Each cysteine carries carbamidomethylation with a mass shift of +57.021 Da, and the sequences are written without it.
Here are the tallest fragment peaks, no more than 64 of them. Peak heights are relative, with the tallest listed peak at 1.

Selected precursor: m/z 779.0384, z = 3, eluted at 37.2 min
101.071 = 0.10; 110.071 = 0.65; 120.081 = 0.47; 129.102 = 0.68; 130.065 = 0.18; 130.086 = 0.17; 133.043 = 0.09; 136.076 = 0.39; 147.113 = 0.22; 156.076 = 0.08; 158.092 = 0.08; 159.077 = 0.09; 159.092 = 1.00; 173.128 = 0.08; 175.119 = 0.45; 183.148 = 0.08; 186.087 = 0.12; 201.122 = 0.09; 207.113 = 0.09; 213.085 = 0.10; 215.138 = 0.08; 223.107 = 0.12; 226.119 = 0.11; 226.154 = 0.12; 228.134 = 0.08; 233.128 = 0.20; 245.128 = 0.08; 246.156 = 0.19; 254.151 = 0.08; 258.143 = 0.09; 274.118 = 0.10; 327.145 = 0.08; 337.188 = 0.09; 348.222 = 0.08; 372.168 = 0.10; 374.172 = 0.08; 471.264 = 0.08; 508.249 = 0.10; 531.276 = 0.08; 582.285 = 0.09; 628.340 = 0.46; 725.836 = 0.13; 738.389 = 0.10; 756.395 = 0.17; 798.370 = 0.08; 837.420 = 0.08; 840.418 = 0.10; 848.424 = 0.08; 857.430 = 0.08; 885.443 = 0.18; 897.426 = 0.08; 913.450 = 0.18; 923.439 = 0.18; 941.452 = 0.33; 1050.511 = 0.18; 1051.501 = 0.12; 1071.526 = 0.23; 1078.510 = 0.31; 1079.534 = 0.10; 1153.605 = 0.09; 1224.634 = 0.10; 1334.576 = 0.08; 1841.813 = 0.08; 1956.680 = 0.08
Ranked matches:
* SYNFRTATHWWEQPGVEAR, probable
Modified residues: none; Precursor mass error: +0.2 ppm; Intensity explained: 56%; Cleavages seen: 8 of 18; Precursor neutral mass: 2334.093 Da; Stretches of unproven order: S1-T8, P14-E17
Peaks accounted for: {"imm(Q)": 101.071, "imm(H)": 110.071, "imm(F)": 120.081, "imm(Y)": 136.076, "y1-NH3": 158.092, "imm(W)": 159.092, "y1": 175.119, "a2": 223.107, "int(QP)": 226.119, "y2": 246.156, "int(PGV)": 254.151, "y6": 628.340, "b11²⁺": 725.836, "y7-H2O": 738.389, "y7": 756.395, "y8": 885.443, "a8": 913.450, "b8-H2O": 923.439, "b8": 941.452, "a9": 1050.511, "y9": 1071.526, "b9": 1078.510}

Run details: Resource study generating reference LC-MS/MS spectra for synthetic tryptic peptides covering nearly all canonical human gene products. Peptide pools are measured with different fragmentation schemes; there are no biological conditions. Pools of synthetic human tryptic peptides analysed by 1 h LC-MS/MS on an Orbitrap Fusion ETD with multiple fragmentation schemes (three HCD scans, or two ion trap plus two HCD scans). Experimental condition: run type: standard. Frag. method: HCD. No biological sample was used; the peptides were synthesised.